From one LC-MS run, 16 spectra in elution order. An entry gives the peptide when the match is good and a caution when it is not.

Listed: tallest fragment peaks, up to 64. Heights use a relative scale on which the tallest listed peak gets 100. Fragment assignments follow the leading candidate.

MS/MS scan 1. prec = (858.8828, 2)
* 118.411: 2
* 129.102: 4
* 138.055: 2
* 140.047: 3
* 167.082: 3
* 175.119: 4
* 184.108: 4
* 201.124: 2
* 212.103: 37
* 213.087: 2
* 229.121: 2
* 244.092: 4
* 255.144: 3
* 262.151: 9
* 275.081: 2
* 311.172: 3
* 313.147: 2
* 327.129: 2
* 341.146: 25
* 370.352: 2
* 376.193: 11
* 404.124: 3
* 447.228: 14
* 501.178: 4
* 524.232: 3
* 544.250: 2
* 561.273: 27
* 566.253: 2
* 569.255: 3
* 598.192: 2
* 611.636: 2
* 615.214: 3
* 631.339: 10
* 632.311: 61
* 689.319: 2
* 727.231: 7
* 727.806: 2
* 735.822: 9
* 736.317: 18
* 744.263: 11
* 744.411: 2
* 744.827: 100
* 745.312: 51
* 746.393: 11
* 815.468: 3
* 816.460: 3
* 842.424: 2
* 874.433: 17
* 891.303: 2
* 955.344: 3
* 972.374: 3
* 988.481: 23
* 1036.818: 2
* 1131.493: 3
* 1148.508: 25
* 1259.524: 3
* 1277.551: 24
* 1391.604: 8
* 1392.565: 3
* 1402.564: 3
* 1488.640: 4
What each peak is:
175.12,y1
262.15,y2
376.19,y3
447.23,y4
561.27,y5
632.31,y6
874.43,y8
988.48,y9
1148.51,y10
1277.55,y11
1391.60,y12
1488.64,y13
744.83,y13++
229.12,b2
569.26,b5
972.37,b8
544.25,y5-NH3
1131.49,y10-NH3
566.25,y10-NH3++
735.82,y13-H2O++
736.32,y13-NH3++
955.34,b8-NH3
201.12,a2
184.11,internal PN-CO
212.10,internal PN
213.09,internal DP
244.09,internal NE
275.08,internal C(cam)N
327.13,internal DPN
341.15,internal PNE
404.12,internal NEC(cam)
501.18,internal PNEC(cam)
615.21,internal PNEC(cam)N
744.26,internal PNEC(cam)NE
Plausible peptides:
- LDPNEC(cam)NEIANANSR | high, 99%
Modified residues: carbamidomethylation on C6; Theoretical neutral mass: 1715.7533 Da; Backbone bonds with an ion: 13 of 14; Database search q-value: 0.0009; Neutral mass: 1715.751 Da

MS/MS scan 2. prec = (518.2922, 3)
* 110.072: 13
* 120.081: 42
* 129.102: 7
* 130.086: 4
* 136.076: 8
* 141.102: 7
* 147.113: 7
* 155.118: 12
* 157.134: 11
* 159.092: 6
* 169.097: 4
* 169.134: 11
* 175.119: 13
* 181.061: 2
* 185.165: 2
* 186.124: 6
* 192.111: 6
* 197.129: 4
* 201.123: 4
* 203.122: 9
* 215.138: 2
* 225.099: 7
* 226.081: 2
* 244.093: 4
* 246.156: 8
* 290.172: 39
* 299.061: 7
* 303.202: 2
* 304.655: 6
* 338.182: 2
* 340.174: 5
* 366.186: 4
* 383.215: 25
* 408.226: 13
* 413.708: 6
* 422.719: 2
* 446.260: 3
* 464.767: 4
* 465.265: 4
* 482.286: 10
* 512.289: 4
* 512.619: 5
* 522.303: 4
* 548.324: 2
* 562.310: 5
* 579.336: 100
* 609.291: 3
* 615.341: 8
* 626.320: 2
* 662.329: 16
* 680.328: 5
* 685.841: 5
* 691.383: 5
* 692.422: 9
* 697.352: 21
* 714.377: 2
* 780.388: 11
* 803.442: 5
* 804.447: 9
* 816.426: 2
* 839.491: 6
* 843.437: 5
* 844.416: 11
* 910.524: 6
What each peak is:
175.12,y1
246.16,y2
383.22,y3
192.11,y3++
482.29,y4
579.34,y5
290.17,y5++
692.42,y6
839.49,y7
910.52,y8
714.38,b6
366.19,y3-NH3
562.31,y5-NH3
225.10,b2-H2O
226.08,b2-NH3
338.18,b3-H2O
626.32,b5-NH3
697.35,b6-NH3
843.44,b7-H2O
844.42,b7-NH3
512.29,precursor-H2O+++
512.62,precursor-NH3+++
169.13,internal PV-CO
197.13,internal PV
215.14,internal IT
110.07,immonium H
120.08,immonium F
Plausible peptides:
- QNITK(cm)AFLPVHAR | medium, 75%
Neutral mass: 1551.855 Da

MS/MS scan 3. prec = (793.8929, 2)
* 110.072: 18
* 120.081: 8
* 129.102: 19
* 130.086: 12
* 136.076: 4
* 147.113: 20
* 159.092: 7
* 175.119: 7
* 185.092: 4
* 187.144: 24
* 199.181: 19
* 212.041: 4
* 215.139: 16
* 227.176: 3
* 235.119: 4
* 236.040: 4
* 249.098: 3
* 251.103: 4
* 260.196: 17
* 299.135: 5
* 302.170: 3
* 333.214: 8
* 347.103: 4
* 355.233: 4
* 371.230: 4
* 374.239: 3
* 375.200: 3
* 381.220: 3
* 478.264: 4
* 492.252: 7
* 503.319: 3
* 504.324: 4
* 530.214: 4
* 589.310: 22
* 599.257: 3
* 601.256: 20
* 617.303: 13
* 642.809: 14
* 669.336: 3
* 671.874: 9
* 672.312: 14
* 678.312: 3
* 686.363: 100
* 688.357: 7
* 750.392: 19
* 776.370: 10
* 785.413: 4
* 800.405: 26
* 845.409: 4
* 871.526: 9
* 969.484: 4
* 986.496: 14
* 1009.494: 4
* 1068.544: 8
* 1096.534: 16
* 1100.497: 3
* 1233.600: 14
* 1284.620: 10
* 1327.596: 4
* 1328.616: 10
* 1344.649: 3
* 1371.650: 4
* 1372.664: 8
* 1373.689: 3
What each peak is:
175.12,y1
492.25,y4
589.31,y5
686.36,y6
800.41,y7
1284.62,y11
642.81,y11++
1371.65,y12
215.14,b2
302.17,b3
669.34,y6-NH3
187.14,a2
185.09,internal SP
299.14,internal PSN
599.26,internal PSNWN
136.08,immonium Y
159.09,immonium W
1372.66,y12 isotope
Plausible peptides:
- TLSPSNWNPPPGYR via the M+1 peak | high, 99%
Modified residues: none; Theoretical neutral mass: 1584.7685 Da; Backbone bonds with an ion: 7 of 13; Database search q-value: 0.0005; Neutral mass: 1585.771 Da (M+1 peak)

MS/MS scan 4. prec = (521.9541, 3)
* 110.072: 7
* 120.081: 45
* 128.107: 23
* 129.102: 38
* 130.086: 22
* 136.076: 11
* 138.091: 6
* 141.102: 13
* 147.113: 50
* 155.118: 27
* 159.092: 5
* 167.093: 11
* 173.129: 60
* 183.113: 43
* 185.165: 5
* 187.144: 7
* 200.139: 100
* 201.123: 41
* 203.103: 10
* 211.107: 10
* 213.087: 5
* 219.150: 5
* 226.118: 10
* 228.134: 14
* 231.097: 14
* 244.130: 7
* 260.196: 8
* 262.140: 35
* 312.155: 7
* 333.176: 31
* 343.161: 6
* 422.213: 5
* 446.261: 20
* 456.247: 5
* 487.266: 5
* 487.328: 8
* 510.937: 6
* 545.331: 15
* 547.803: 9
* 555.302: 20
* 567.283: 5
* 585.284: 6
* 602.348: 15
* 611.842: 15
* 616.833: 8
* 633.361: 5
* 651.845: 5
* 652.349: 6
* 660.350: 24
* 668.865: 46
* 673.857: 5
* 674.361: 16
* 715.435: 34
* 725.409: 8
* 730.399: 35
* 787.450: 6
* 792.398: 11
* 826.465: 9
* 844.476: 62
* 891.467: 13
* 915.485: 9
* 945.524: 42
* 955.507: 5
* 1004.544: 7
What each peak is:
147.11,y1
262.14,y2
333.18,y3
167.09,y3++
446.26,y4
545.33,y5
787.45,y7
555.30,y9++
611.84,y10++
668.87,y11++
725.41,y12++
228.13,b2
129.10,y1-H2O
130.09,y1-NH3
244.13,y2-H2O
660.35,y11-NH3++
211.11,b2-NH3
200.14,a2
422.21,internal NIH(cam)
110.07,immonium H
Plausible peptides:
- NINIH(cam)QLEVLADK | very low, 20%
- NINIHQLE(cam)VLADK | very low, 20%
The site of the modification is ambiguous.
Neutral mass: 1562.840 Da

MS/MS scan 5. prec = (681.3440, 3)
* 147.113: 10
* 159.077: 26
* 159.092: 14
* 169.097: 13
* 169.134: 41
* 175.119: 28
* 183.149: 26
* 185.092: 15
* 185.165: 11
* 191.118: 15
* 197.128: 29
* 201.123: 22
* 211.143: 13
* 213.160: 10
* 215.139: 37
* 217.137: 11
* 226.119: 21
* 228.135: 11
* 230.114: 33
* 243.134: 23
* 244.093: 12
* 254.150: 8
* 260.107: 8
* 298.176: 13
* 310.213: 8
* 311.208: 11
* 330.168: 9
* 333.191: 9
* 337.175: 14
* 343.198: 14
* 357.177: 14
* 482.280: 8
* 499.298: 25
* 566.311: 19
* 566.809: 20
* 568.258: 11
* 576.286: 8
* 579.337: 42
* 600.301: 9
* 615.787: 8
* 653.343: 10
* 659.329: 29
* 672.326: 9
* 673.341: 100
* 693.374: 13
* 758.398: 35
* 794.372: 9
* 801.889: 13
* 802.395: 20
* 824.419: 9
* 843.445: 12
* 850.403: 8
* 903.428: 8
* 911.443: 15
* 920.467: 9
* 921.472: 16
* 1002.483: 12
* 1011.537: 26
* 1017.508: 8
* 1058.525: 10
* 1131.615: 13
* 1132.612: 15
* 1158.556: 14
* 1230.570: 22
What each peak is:
147.11,y1
333.19,y2
1002.48,y8
1158.56,y10
801.89,y14++
600.30,y16+++
243.13,b2
672.33,y12-NH3++
215.14,a2
159.09,immonium W
802.40,y14++ isotope
Plausible peptides:
- IEPVLEAMGVSNHVTMWK via the M+1 peak | medium, 65%
Neutral mass: 2041.010 Da (M+1 peak)

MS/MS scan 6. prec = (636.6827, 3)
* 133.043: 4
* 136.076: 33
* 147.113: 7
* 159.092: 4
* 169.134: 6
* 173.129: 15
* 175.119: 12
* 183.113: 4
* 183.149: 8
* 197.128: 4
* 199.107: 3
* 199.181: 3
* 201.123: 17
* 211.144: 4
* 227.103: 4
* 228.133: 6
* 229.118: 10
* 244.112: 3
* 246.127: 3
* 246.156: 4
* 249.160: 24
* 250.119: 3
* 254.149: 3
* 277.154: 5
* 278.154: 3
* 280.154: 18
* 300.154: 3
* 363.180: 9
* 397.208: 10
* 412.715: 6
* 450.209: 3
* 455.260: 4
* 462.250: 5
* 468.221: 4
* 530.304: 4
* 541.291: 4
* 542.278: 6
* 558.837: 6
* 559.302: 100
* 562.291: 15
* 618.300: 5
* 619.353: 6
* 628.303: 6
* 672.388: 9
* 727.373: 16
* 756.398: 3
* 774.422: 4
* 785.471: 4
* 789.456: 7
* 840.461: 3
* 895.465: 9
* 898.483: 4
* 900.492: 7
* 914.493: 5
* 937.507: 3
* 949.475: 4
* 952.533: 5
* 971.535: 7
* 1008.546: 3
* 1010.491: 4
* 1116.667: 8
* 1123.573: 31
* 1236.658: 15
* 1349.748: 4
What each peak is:
175.12,y1
363.18,y3
462.25,y4
559.30,y5
280.15,y5++
672.39,y6
785.47,y7
900.49,y8
971.54,y9
840.46,y15++
229.12,b2
628.30,b5
727.37,b6
412.72,b7++
937.51,b8
1008.55,b9
1123.57,b10
562.29,b10++
1236.66,b11
1349.75,b12
542.28,y5-NH3
201.12,a2
169.13,internal VP-CO
183.15,internal PI-CO
197.13,internal VP
211.14,internal PI
254.15,internal PVG
300.15,internal IAD
397.21,internal PIAD
Plausible peptides:
- IDENRVPIADLIPVGMR | medium, 75%
Neutral mass: 1907.026 Da

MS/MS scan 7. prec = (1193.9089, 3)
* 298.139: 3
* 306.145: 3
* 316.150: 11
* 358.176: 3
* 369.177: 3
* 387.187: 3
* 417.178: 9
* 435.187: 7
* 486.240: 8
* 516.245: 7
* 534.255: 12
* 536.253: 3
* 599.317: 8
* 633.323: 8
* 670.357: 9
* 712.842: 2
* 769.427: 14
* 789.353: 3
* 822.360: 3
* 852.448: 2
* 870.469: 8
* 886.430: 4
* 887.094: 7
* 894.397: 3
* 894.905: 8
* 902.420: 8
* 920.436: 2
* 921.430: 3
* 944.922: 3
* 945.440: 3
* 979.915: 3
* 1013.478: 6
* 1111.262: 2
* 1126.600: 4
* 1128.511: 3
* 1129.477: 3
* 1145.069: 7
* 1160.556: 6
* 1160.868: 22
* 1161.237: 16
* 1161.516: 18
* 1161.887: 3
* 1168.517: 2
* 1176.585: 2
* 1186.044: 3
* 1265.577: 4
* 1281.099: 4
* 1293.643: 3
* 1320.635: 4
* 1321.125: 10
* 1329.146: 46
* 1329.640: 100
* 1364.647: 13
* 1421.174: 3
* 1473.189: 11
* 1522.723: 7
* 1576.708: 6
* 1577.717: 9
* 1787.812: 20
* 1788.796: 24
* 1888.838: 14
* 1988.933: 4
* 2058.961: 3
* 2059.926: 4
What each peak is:
536.25,y4
1013.48,y8
1128.51,y9
1265.58,y10
1364.65,y11
1576.71,y13
1787.81,y15
894.40,y15++
1888.84,y16
944.92,y16++
2058.96,y18
1281.10,y22++
1329.64,y23++
1473.19,y26++
1522.72,y27++
306.15,b3
435.19,b4
534.26,b5
633.32,b6
920.44,b9
1320.64,y23-H2O++
1321.13,y23-NH3++
1421.17,y25-NH3++
417.18,b4-H2O
516.25,b5-H2O
902.42,b9-H2O
298.14,internal EAP
316.15,internal SEV
358.18,internal PPY
387.19,internal VSEA
894.91,y15++ isotope
1577.72,y13 isotope
Plausible peptides:
- AFSEVVSEAPPYQ(deam)LAVTPNPDVHDVYNTMTER via the M+2 peak | medium, 80%
- AFSEVVSEAPPYQLAVTPNPDVHDVYNTMTER via the M+3 peak | very low, 5%
- AFSEVVSEAPPYQLAVTPN(deam)PDVHDVYNTMTER via the M+2 peak | very low, 5%
Deamidation and a 13C precursor both add about 1 Da.
Neutral mass: 3578.705 Da (M+2 peak)

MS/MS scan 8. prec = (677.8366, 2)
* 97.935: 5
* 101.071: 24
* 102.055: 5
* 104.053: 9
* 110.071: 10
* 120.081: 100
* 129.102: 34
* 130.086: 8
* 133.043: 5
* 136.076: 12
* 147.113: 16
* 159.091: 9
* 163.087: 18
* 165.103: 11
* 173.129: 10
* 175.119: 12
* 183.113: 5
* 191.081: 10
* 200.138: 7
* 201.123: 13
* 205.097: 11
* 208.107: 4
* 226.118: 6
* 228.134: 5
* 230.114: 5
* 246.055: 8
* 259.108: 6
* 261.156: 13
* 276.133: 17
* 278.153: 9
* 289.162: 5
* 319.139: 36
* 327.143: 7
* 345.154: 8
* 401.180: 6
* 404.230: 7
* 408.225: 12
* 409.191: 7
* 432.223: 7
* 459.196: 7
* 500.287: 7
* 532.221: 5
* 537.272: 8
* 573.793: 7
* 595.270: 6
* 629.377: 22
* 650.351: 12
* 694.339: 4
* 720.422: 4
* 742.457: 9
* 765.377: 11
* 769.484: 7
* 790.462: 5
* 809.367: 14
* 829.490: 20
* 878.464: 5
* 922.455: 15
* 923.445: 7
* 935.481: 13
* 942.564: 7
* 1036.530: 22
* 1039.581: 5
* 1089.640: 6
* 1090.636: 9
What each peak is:
147.11,y1
278.15,y2
409.19,y3
595.27,y4
694.34,y5
809.37,y6
922.46,y7
205.10,b2
319.14,b3
432.22,b4
129.10,y1-H2O
130.09,y1-NH3
404.23,a4
401.18,internal DVW
532.22,internal DVWM
104.05,immonium M
120.08,immonium F
159.09,immonium W
Plausible peptides:
- FGNLIDVWMMK via the M+1 peak | high, 99%
Modified residues: none; Theoretical neutral mass: 1352.6621 Da; Backbone bonds with an ion: 9 of 10; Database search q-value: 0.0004; Neutral mass: 1353.659 Da (M+1 peak)

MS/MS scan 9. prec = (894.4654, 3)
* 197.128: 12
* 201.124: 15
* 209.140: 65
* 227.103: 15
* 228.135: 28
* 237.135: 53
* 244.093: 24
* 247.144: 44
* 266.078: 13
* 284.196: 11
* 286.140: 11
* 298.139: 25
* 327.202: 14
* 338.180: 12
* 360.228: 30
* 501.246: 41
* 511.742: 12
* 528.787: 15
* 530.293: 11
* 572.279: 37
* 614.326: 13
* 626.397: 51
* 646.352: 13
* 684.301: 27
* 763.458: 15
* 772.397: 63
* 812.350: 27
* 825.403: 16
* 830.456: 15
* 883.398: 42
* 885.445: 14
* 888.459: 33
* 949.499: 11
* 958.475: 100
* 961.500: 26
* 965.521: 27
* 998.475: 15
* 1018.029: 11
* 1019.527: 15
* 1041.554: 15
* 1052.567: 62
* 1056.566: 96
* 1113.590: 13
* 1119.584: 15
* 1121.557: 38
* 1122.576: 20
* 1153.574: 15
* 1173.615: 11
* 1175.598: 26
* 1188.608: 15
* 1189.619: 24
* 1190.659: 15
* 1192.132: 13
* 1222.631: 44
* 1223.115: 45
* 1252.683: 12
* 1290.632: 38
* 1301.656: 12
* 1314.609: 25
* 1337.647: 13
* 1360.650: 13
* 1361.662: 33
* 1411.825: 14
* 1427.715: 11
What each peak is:
626.40,y5
763.46,y6
965.52,y8
1052.57,y9
1252.68,y11
1222.63,y22++
237.14,b2
825.40,b8
1153.57,b11
511.74,b10-H2O++
885.45,b17-NH3++
209.14,a2
888.46,precursor-NH3+++
Plausible peptides:
- HVAMDATVQSLFQTVSAMHPQLLR via the M+1 peak | fairly high, 90%
Modified residues: none; Theoretical neutral mass: 2679.3625 Da; Backbone bonds with an ion: 8 of 23; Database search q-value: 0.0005; Neutral mass: 2680.374 Da (M+1 peak)

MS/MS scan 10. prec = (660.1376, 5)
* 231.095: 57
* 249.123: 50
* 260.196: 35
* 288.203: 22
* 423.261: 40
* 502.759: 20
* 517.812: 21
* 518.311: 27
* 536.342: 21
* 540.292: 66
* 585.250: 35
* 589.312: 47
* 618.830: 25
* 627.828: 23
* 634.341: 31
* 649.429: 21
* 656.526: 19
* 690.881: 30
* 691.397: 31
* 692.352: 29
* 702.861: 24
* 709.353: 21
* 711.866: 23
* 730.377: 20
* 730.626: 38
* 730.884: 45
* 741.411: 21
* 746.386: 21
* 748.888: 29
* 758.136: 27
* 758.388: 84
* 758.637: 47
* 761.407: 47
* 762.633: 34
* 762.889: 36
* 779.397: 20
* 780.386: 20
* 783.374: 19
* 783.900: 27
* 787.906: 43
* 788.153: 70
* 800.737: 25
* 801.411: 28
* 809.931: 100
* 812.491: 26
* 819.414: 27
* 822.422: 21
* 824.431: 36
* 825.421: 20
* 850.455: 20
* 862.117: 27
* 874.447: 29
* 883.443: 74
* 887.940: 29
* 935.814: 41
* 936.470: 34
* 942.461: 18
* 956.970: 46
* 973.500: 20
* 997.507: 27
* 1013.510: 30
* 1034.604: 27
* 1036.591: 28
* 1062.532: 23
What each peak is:
260.20,y2
423.26,y3
536.34,y4
649.43,y5
812.49,y6
1036.59,y8
711.87,y11++
761.41,y12++
883.44,y14++
956.97,y15++
1013.51,y16++
935.81,y23+++
973.50,y24+++
249.12,b2
887.94,b15++
702.86,y11-H2O++
656.53,precursor-NH3^5
Plausible peptides:
- FTELGTNKLEHLFEDVEQESHYIIYLK via the M+1 peak | high, 98%
Modified residues: none; Theoretical neutral mass: 3294.6449 Da; Backbone bonds with an ion: 14 of 26; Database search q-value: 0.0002; Neutral mass: 3295.652 Da (M+1 peak)

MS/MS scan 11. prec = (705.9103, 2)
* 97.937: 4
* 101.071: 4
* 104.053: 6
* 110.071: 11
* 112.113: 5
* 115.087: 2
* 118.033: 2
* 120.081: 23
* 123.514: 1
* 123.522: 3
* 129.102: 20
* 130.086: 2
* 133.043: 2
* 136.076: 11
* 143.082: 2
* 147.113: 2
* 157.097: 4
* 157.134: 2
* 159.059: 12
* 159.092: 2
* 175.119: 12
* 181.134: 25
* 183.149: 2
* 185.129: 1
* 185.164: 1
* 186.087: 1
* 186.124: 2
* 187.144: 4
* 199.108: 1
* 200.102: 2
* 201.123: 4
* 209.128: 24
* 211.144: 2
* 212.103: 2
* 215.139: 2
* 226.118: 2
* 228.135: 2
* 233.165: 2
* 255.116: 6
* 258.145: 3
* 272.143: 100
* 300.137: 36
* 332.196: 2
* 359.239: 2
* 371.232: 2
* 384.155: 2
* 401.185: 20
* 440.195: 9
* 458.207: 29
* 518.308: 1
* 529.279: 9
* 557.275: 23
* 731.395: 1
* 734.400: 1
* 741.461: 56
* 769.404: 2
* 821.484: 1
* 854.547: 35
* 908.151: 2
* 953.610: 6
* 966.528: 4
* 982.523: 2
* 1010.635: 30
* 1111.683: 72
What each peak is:
175.12,y1
359.24,y3
741.46,y7
371.23,y7++
854.55,y8
953.61,y9
1010.64,y10
1111.68,y11
300.14,b2
401.19,b3
458.21,b4
557.28,b5
440.20,b4-H2O
159.06,a1
272.14,a2
529.28,a5
115.09,internal AA-CO
129.10,internal GV-CO
143.08,internal AA
157.10,internal GV
157.13,internal LA-CO
183.15,internal LP-CO
185.13,internal LA
187.14,internal IT-CO
199.11,internal PT
211.14,internal LP
215.14,internal IT
258.15,internal TGV
133.04,immonium C(cam)
Plausible peptides:
- (+26)-C(cam)ITGVLPTLAALR | fairly high, 90%
Modified residues: an acetaldehyde adduct on the N-terminus and carbamidomethylation on C1; Theoretical neutral mass: 1409.8065 Da; Backbone bonds with an ion: 7 of 12; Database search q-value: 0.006; Neutral mass: 1409.806 Da

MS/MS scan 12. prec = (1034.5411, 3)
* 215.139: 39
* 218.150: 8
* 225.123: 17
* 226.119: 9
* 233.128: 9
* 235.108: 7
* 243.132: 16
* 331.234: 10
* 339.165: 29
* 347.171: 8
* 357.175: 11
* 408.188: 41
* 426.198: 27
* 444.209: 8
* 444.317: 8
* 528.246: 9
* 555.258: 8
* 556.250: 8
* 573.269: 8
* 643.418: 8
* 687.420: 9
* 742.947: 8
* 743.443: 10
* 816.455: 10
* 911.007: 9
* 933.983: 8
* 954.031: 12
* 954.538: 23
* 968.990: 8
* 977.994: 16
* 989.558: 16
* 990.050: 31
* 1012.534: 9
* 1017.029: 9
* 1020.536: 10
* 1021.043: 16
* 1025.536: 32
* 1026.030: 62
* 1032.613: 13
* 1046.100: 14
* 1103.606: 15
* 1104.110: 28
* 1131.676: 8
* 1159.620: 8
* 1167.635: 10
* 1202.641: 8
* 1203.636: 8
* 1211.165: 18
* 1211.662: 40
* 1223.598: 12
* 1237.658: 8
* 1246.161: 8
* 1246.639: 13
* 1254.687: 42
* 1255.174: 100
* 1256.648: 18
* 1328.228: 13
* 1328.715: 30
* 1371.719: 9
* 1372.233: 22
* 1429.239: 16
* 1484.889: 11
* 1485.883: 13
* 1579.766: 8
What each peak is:
218.15,y2
331.23,y3
444.32,y4
643.42,y6
1032.61,y9
1131.68,y10
1484.89,y13
742.95,y13++
954.03,y17++
989.56,y18++
1046.10,y19++
1103.61,y20++
1167.64,y21++
1211.17,y22++
1254.69,y23++
1328.23,y24++
1371.72,y25++
243.13,b2
357.18,b3
444.21,b4
1202.64,y22-NH3++
1246.16,y23-NH3++
225.12,b2-H2O
339.17,b3-H2O
426.20,b4-H2O
573.27,b5-H2O
215.14,a2
743.44,y13++ isotope
954.54,y17++ isotope
1104.11,y20++ isotope
1211.66,y22++ isotope
1485.88,y13 isotope
Plausible peptides:
- ELNSFSSQDIASFTSPQKVEFLAQLLAK via the M+3 peak | high, 98%
Modified residues: none; Theoretical neutral mass: 3097.5972 Da; Backbone bonds with an ion: 17 of 27; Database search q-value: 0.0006; Neutral mass: 3100.601 Da (M+3 peak)

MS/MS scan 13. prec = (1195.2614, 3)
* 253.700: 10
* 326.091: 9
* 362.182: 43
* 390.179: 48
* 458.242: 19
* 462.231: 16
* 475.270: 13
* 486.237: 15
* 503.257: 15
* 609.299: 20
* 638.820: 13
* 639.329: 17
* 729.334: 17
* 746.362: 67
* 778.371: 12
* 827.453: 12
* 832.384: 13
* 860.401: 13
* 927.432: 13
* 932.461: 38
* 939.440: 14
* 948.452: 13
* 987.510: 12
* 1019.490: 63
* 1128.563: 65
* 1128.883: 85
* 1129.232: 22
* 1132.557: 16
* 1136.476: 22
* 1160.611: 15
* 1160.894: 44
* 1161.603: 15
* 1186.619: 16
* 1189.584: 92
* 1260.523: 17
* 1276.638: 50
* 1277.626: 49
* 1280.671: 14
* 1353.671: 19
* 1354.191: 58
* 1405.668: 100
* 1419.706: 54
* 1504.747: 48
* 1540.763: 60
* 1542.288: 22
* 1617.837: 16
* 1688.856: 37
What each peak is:
462.23,y4
609.30,y5
932.46,y8
1019.49,y9
1132.56,y10
1189.58,y11
1276.64,y12
638.82,y12++
1405.67,y13
1504.75,y14
1617.84,y15
1688.86,y16
1280.67,y24++
1354.19,y25++
390.18,b4
503.26,b5
746.36,b7
948.45,b17++
1419.71,b27++
486.24,b5-NH3
729.33,b7-NH3
939.44,b17-H2O++
362.18,a4
475.27,a5
Plausible peptides:
- AGNFIGWMFVDDKN(deam)LSVALVESGLSSVHFSAER | low, 45%
- AGNFIGWMFVDDKNLSVALVESGLSSVHFSAER via the M+1 peak | low, 45%
Deamidation and a 13C precursor both add about 1 Da.
Neutral mass: 3582.762 Da

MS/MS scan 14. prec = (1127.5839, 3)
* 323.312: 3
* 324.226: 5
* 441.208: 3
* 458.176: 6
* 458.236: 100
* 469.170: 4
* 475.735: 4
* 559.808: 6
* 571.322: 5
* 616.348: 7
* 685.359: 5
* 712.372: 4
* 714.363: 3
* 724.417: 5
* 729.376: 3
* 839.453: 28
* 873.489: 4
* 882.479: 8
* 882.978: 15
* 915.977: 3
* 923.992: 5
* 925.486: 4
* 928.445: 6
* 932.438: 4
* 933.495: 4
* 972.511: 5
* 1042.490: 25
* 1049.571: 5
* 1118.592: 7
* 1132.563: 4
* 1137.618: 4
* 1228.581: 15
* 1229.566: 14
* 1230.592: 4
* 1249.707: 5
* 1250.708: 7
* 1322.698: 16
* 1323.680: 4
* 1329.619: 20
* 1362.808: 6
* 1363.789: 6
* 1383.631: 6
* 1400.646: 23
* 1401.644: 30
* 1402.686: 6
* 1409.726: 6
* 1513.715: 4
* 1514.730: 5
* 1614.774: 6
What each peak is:
458.24,y4
571.32,y5
685.36,y6
928.45,y8
1042.49,y9
1228.58,y10
1329.62,y11
1400.65,y12
1513.72,y13
1614.77,y14
324.23,b3
724.42,b7
839.45,b8
1049.57,b10
1249.71,b12
1362.81,b13
441.21,y4-NH3
1383.63,y12-NH3
1118.59,b11-H2O
1250.71,b12 isotope
1401.64,y12 isotope
1514.73,y13 isotope
Plausible peptides:
- IPITEGLDPLSLLTDNATIATWNNENLPADR via the M+3 peak | high, 98%
Modified residues: none; Theoretical neutral mass: 3376.7151 Da; Backbone bonds with an ion: 16 of 30; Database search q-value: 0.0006; Neutral mass: 3379.730 Da (M+3 peak)

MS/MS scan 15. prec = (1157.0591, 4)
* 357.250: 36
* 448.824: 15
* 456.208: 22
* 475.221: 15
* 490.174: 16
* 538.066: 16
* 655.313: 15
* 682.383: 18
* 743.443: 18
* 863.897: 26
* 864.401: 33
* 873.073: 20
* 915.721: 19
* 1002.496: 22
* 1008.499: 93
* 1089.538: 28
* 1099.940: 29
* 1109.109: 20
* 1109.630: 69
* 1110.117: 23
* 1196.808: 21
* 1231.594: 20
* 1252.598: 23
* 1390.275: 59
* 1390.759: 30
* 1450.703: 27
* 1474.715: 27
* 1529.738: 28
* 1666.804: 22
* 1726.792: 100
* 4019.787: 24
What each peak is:
357.25,y3
1002.50,y9
1089.54,y10
1252.60,y11
1726.79,y15
863.90,y15++
1474.72,b13
456.21,internal PTEQ
475.22,internal PTEF
682.38,internal PTEQIL
864.40,y15++ isotope
Plausible peptides:
- LSQIDAINDMPLYPTEQILWDENVVPTEFYSGEDC(cam)LALPK via the M+1 peak | low, 50%
- LSQIDAINDMPLYPTEQILWDEN(deam)VVPTEFYSGEDC(cam)LALPK | very low, 5%
Deamidation and a 13C precursor both add about 1 Da.
Neutral mass: 4624.207 Da (M+1 peak)

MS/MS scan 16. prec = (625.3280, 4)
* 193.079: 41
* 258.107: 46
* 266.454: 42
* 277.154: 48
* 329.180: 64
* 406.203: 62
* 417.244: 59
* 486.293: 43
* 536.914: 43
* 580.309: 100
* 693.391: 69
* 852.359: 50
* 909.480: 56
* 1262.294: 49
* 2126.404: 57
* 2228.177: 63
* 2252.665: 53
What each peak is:
417.24,y4
580.31,y5
693.39,y6
277.15,b2
406.20,b3
329.18,internal QLS
Plausible peptides:
- LYELPVVMAAMEQLSQIYGNVK via the M+2 peak | low, 50%
- LYELPVVMAAMEQLSQ(deam)IYGNVK via the M+1 peak | very low, 10%
Deamidation and a 13C precursor both add about 1 Da.
Neutral mass: 2497.283 Da (M+2 peak)

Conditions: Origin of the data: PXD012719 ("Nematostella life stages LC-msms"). Organism: Nematostella vectensis. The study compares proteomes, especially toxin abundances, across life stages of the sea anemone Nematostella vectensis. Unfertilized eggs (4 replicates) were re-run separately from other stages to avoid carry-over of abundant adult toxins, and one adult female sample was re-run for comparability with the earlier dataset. Proteins were subjected to digestion with trypsin. The mass spectrometer used was Q Exactive, with HCD as the fragmentation method.